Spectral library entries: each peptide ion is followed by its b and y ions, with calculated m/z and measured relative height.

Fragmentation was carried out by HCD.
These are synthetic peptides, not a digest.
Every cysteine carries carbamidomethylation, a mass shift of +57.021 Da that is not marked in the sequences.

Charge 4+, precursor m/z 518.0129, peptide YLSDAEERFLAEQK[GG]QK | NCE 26
1295.627 | 1 b11+ / 1224.589 | 1 b10+ / 1111.505 | 4 b9+ / 964.437 | 1 b8+ / 958.532 | 1 y7+ /
897.936 | 6 b14++ / 896.945 | 16 y14++ / 853.429 | 24 y13++ / 845.448 | 21 y6+ / 795.915 | 70 y12++ /
776.868 | 2 b13++ / 774.410 | 19 y5+ / 760.397 | 33 y11++ / 712.838 | 6 b12++ / 695.875 | 23 y10++ /
679.293 | 1 b6+ / 648.317 | 12 b11++ / 645.368 | 26 y4+ / 635.994 | 19 y15+++ / 631.354 | 6 y9++ /
612.798 | 12 b10++ / 598.960 | 41 b14+++ / 598.299 | 100 y14+++ / 569.288 | 8 y13+++ / 556.256 | 15 b9++ /
550.251 | 3 b5+ / 530.946 | 11 y12+++ / 517.309 | 48 y3+ / 507.267 | 2 y11+++ / 482.722 | 5 b8++ /
479.769 | 3 y7++ / 479.214 | 3 b4+ / 464.253 | 4 y10+++ / 423.227 | 9 y6++ / 387.709 | 6 y5++ /
364.187 | 5 b3+ / 323.188 | 6 y4++ / 277.155 | 69 b2+ / 275.171 | 19 y2+ / 259.158 | 2 y3++ /
147.113 | 9 y1+

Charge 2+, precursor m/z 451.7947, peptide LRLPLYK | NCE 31
789.498 | 1 y6+ / 756.477 | 51 b6+ / 633.397 | 4 y5+ / 593.413 | 100 b5+ / 520.313 | 6 y4+ /
480.329 | 3 b4+ / 423.260 | 2 y3+ / 383.277 | 19 b3+ / 310.176 | 33 y2+ / 270.192 | 8 b2+ /
240.668 | 6 b4++ / 147.113 | 50 y1+

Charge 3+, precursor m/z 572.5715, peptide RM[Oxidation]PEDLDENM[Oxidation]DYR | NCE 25
1116.463 | 3 b9+ / 1071.441 | 1 y8+ / 1002.420 | 11 b8+ / 958.357 | 27 y7+ / 873.377 | 35 b7+ /
843.330 | 23 y6+ / 758.350 | 40 b6+ / 714.288 | 45 y5+ / 706.785 | 3 y11++ / 689.766 | 2 b11++ /
645.266 | 100 b5+ / 632.253 | 8 b10++ / 600.245 | 30 y4+ / 558.735 | 4 b9++ / 530.239 | 15 b4+ /
501.713 | 6 b8++ / 479.682 | 8 y7++ / 453.209 | 24 y3+ / 437.192 | 11 b7++ / 422.169 | 7 y6++ /
379.679 | 5 b6++ / 357.647 | 14 y5++ / 338.182 | 28 y2+ / 323.137 | 12 b5++ / 304.144 | 26 b2+ /
300.626 | 4 y4++ / 265.623 | 5 b4++ / 175.119 | 11 y1+

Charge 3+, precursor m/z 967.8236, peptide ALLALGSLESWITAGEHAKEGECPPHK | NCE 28
1546.707 | 7 y14+ / 1359.171 | 7 y25++ / 1302.629 | 26 y24++ / 1267.111 | 37 y23++ / 1210.569 | 100 y22++ /
1182.058 | 30 y21++ / 1152.547 | 7 y10+ / 1138.542 | 19 y20++ / 1082.000 | 37 y19++ / 1081.510 | 7 y9+ /
1017.479 | 19 y18++ / 973.963 | 7 y17++ / 953.415 | 7 y8+ / 880.923 | 11 y16++ / 824.372 | 15 y7+ /
773.857 | 7 y14++ / 738.338 | 7 y13++ / 638.308 | 7 y5+ / 626.387 | 7 b7+ / 539.355 | 7 b6+ /
482.334 | 11 b5+ / 478.277 | 11 y4+ / 369.250 | 52 b4+ / 298.213 | 44 b3+ / 185.128 | 33 b2+ /
147.113 | 11 y1+

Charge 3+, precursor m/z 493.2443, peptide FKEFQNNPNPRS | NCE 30
908.426 | 7 b7+ / 798.385 | 4 y7+ / 794.383 | 7 b6+ / 684.342 | 6 y6+ / 680.340 | 6 b5+ /
665.829 | 2 y11++ / 570.299 | 100 y5+ / 552.282 | 4 b4+ / 473.247 | 17 y4+ / 454.717 | 3 b7++ /
405.213 | 4 b3+ / 397.695 | 2 b6++ / 359.204 | 41 y3+ / 285.653 | 45 y5++ / 276.171 | 7 b2+ /
262.151 | 2 y2+

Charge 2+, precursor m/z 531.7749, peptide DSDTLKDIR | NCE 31
860.484 | 8 y7+ / 775.347 | 31 b7+ / 745.457 | 9 y6+ / 660.320 | 5 b6+ / 644.409 | 12 y5+ /
531.325 | 18 y4+ / 474.261 | 12 y8++ / 430.745 | 7 y7++ / 419.141 | 11 b4+ / 403.230 | 8 y3+ /
373.232 | 8 y6++ / 318.093 | 5 b3+ / 288.203 | 100 y2+ / 203.066 | 5 b2+ / 175.119 | 7 y1+

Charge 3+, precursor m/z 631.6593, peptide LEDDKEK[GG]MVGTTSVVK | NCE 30
1292.688 | 5 y11+ / 1163.645 | 6 y10+ / 1103.504 | 7 b8+ / 972.463 | 6 b7+ / 921.507 | 19 y9+ /
890.443 | 67 y15++ / 825.922 | 100 y14++ / 824.398 | 3 b14++ / 790.467 | 39 y8+ / 768.409 | 20 y13++ /
731.348 | 3 b12++ / 730.325 | 13 b6+ / 710.895 | 12 y12++ / 691.398 | 81 y7+ / 634.377 | 8 y6+ /
601.790 | 7 b9++ / 582.326 | 5 y10++ / 552.255 | 4 b8++ / 533.329 | 6 y5+ / 486.735 | 5 b7++ /
473.188 | 2 b4+ / 461.257 | 2 y9++ / 432.282 | 5 y4+ / 358.161 | 7 b3+ / 246.181 | 13 y2+ /
243.134 | 40 b2+ / 147.113 | 20 y1+

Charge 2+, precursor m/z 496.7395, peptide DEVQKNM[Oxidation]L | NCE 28
861.377 | 4 b7+ / 748.402 | 33 y6+ / 714.342 | 7 b6+ / 649.334 | 39 y5+ / 600.299 | 3 b5+ /
521.275 | 27 y4+ / 472.204 | 3 b4+ / 431.192 | 12 b7++ / 393.180 | 9 y3+ / 374.705 | 26 y6++ /
357.674 | 4 b6++ / 344.145 | 14 b3+ / 325.171 | 2 y5++ / 279.137 | 4 y2+ / 245.077 | 100 b2+ /
132.102 | 4 y1+